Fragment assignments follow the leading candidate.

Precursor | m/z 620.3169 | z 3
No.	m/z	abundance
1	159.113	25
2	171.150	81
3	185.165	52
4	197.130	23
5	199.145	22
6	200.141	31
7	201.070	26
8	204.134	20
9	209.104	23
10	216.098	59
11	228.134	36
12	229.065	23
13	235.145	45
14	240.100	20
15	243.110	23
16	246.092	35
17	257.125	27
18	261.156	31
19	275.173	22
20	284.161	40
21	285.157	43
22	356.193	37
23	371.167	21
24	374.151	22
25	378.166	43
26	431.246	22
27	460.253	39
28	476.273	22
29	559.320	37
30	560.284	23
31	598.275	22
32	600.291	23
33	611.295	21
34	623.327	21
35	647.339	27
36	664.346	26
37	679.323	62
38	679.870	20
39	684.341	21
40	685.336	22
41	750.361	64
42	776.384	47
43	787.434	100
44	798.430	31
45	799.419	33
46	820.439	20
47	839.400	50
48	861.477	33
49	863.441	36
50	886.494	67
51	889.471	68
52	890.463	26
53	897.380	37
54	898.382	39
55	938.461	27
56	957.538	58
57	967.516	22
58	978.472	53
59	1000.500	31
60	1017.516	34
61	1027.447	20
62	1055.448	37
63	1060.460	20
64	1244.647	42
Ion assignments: 261.156 is y2+, 647.339 is y5+, 776.384 is y6+, 889.471 is y7+, 1017.516 is y8+, 1244.647 is y10+, 246.092 is b2+, 374.151 is b3+, 1000.500 is y8-NH3+, 798.430 is y13-H2O++, 229.065 is b2-NH3+, 598.275 is b5-NH3+
Putative IDs: {"MNQQINIQLEEEKNK": 0.99}
Mods: none
Calculated mass: 1857.9255 Da
Intensity explained: 19%
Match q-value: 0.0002

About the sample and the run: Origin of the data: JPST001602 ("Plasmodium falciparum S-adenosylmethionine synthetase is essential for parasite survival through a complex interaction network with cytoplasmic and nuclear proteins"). The sample: organism: Plasmodium falciparum; strain: NF54; extract: streptavidin pull-down of biotinylated proteins; method: nanoLC-MS/MS Orbitrap Exploris 480 DDA positive mode. The digesting enzyme was trypsin. Fragmentation technique: HCD.